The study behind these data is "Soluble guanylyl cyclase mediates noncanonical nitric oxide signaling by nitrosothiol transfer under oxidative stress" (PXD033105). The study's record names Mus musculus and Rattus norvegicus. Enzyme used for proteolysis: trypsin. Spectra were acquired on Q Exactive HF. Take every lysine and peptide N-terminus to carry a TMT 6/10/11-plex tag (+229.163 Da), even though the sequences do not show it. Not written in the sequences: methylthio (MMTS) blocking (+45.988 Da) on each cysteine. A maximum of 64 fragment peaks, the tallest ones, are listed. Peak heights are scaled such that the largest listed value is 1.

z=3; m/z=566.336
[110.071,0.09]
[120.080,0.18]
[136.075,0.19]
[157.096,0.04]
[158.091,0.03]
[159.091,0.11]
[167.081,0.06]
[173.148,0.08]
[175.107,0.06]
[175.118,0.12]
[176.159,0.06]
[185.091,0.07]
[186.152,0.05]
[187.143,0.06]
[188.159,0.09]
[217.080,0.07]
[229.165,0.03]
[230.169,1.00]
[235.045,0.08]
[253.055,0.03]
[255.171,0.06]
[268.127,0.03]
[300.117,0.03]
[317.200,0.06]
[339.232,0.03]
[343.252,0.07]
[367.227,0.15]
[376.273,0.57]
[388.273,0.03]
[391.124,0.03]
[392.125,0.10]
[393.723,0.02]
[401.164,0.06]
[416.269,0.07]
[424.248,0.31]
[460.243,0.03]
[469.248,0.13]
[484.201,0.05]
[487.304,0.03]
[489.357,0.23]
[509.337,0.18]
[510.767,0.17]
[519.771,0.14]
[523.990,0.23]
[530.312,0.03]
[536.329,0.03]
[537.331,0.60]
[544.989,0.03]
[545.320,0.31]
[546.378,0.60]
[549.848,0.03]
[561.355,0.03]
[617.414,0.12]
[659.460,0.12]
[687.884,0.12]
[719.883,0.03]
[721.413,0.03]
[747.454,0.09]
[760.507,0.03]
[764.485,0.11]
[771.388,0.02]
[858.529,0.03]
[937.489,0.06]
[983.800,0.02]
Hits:
1. HGLPSTDTLGLK, 99%
Modified residues: only the fixed ones
Elemental formula: C70[13C]8H131N17[15N]2O22
Bond coverage: 9 of 11
Precursor neutral mass: 1695.986 Da
Order not shown by the fragments: P4-S5, T6-D7
Peak identities: [(110.071, "immonium H"), (157.096, "int PS-CO"), (167.081, "int PS-H2O"), (185.091, "int PS"), (217.080, "int TD"), (230.169, "tag ion"), (339.232, "a(1)"), (367.227, "b(1)"), (376.273, "y(1)"), (401.164, "int PSTD"), (424.248, "b(2)"), (460.243, "b(7)-H2O++"), (469.248, "b(7)++"), (489.357, "y(2)"), (509.337, "a(3)"), (510.767, "b(8)-H2O++"), (519.771, "b(8)++"), (537.331, "b(3)"), (546.378, "y(3)"), (659.460, "y(4)"), (721.413, "b(5)"), (760.507, "y(5)"), (937.489, "b(7)")]